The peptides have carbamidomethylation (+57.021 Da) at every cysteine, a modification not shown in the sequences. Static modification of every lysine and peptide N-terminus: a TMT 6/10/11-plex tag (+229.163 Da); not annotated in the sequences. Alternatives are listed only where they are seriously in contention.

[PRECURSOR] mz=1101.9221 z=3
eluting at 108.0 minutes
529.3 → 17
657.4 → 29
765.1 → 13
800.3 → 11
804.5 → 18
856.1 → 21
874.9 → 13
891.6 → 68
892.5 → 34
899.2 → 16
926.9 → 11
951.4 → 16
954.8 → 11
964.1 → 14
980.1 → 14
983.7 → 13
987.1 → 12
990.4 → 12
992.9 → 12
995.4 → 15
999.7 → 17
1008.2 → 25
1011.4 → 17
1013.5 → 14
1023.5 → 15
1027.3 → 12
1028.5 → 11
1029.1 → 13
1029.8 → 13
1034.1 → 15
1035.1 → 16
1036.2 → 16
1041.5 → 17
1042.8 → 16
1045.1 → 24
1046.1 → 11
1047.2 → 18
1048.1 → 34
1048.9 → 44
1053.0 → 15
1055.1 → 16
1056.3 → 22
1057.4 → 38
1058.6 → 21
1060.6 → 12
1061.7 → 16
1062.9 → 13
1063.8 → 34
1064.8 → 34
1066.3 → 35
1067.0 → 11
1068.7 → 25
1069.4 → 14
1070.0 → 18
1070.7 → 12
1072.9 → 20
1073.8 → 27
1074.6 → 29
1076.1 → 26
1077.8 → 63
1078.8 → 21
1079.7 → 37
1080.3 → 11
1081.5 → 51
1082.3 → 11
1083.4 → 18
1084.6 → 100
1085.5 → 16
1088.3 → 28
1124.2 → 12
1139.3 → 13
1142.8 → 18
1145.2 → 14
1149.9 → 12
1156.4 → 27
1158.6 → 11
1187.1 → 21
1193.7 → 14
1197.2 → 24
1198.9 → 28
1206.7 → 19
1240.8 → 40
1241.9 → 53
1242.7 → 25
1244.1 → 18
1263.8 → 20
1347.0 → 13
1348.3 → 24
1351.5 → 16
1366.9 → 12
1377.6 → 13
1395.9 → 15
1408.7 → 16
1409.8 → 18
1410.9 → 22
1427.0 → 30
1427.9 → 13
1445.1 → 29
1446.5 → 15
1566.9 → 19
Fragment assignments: 529.3 [y4]; 804.5 [y6 +FQ]; 891.6 [y7 +S]; 1077.8 [y9 +SV]; 1206.7 [y10 +E]; 1263.8 [y11 +G]; 1081.5 [y20^2]; 1142.8 [b9]; 1060.6 [y9-17]; 657.4 [y5 or b4]; 1241.9 [b23-18^2 or b10]; 1445.1 [y27^2 or b26^2]; 892.5 [y7+i]; 1078.8 [y9+i]
Putative IDs:
#1 N(+0.98)AQIGIAMLVSVGNLEEAGESVSFQLQIR	low, 50%
#2 NAQIGIAMLVSVGNLEEAGESVSFQLQIR selected as M+1	very low, 20%
#3 NAQIGIAMLVSVGN(+0.98)LEEAGESVSFQLQIR	very low, 5%
#4 NAQ(+0.98)IGIAMLVSVGNLEEAGESVSFQLQIR	very low, 5%
Taxon: Homo sapiens | Observed mass: 3302.744 Da

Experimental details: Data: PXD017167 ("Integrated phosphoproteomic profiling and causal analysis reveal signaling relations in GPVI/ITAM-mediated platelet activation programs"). Origin (species): Homo sapiens. The sample: material: washed platelets; clinical group: healthy; extract: phosphotyrosine immunoaffinity enriched peptides. The digest was prepared with trypsin. Instrument and fragmentation method: Orbitrap Fusion ETD, CID. Fragment tolerance: 0.5 m/z.